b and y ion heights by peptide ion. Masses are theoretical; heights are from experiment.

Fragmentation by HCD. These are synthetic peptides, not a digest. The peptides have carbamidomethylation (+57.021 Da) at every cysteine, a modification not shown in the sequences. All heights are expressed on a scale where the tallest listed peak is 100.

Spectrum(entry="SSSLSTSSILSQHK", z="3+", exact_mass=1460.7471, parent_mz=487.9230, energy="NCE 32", mz_array=[147.113, 175.071, 284.172, 306.677, 406.735, 412.230, 450.251, 499.262, 500.775, 544.291, 612.346, 644.349, 658.328, 725.430, 812.462, 899.495, 1000.542, 1087.574], intensity_array=[19, 65, 37, 12, 8, 14, 17, 100, 21, 49, 91, 20, 7, 38, 49, 69, 27, 37], assignment=["y1", "b2", "y2", "y5++", "y7++", "y3", "y8++", "y4", "y9++", "y10++", "y5", "y12++", "b13++", "y6", "y7", "y8", "y9", "y10"])

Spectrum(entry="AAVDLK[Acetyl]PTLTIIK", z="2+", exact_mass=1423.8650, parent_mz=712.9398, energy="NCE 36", mz_array=[143.081, 147.113, 242.150, 260.197, 357.177, 369.213, 373.281, 470.261, 474.329, 478.313, 583.345, 688.460, 785.513, 955.619, 1068.703, 1183.730], intensity_array=[26, 18, 21, 22, 30, 4, 11, 16, 14, 4, 5, 4, 100, 18, 4, 12], assignment=["b2", "y1", "b3", "y2", "b4", "b7++", "y3", "b5", "y4", "y8++", "b11++", "y6", "y7", "y8", "y9", "y10"])

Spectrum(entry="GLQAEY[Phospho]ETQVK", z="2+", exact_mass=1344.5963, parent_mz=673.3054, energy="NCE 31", mz_array=[147.113, 171.113, 246.181, 299.171, 370.208, 374.240, 475.287, 488.705, 524.223, 588.253, 604.330, 847.360, 976.402, 1047.439], intensity_array=[12, 25, 10, 29, 7, 8, 16, 7, 4, 5, 13, 37, 35, 100], assignment=["y1", "b2", "y2", "b3", "b4", "y3", "y4", "y7++", "y8++", "y9++", "y5", "y6", "y7", "y8"])

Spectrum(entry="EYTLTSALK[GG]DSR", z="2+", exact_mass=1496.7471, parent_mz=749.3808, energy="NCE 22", mz_array=[175.119, 262.151, 293.113, 377.178, 394.161, 496.262, 507.245, 552.804, 603.328, 608.293, 619.316, 684.859, 695.325, 732.400, 766.362, 803.437, 879.446, 890.469, 991.517, 1104.601, 1121.584, 1205.648, 1236.611, 1323.643], intensity_array=[5, 36, 16, 25, 31, 8, 11, 12, 51, 18, 41, 8, 4, 44, 8, 38, 7, 90, 100, 30, 10, 22, 16, 2], assignment=["y1", "y2", "b2", "y3", "b3", "y8++", "b4", "y9++", "y10++", "b5", "y4", "y11++", "b6", "y5", "b7", "y6", "b8", "y7", "y8", "y9", "b9", "y10", "b10", "b11"])